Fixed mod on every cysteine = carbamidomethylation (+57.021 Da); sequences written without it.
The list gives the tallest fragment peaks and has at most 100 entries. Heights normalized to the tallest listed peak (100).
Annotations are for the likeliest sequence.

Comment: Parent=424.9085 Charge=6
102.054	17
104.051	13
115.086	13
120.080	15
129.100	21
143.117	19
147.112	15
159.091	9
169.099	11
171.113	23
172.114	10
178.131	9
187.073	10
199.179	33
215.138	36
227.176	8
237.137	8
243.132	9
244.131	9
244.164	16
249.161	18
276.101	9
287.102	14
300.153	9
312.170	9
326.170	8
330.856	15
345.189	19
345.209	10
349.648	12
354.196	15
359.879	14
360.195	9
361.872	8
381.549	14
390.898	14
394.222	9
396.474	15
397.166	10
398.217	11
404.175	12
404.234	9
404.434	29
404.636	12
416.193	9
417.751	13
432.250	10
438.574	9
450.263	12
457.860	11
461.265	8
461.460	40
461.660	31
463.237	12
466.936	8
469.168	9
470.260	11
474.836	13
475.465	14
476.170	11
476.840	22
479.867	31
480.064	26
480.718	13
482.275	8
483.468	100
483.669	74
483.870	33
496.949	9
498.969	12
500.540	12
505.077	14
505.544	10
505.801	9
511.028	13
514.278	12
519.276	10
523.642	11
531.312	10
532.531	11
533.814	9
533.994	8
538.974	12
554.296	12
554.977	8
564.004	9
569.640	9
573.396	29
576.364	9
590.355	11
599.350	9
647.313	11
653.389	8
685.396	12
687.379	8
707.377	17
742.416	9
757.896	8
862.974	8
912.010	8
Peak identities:
147.112	y1 +K
244.164	y2 +P
345.209	y3 +T
482.275	y4 +H
707.377	y7 +PAG
354.196	y7^2
381.549	y11^3
685.396	y13^2 +VK
243.132	b2 +IE
300.153	b3 +G
463.237	b8^2
862.974	b15^2
129.100	y1-H2O
345.189	y7-H2O^2
514.278	y10-H2O^2
215.138	a2
102.054	imm E
120.080	imm F
Putative peptide: IEGLDIHFIHVKPPQLPAGHTPK (95%)
Modifications: none
Precursor mass error: +2.4 ppm
Explained intensity: 18%
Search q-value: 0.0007
From protein: Epoxide hydrolase 1 (EPHX1, P07099)
Location: 120-142
Observed mass: 2543.407 Da
Order not fixed by the main ion series: I1-E2, L4-F8, I9-H10, V11-K12, P13-Q15, P17-G19

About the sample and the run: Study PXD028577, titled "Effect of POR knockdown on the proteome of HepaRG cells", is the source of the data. Sample origin: Homo sapiens. Recorded for this sample: strain: HepaRG; material: differentiated HepaRG cells; genotype: vector control. The peptides come from proteins digested with trypsin. Data were collected on 6550 iFunnel Q-TOF LC/MS.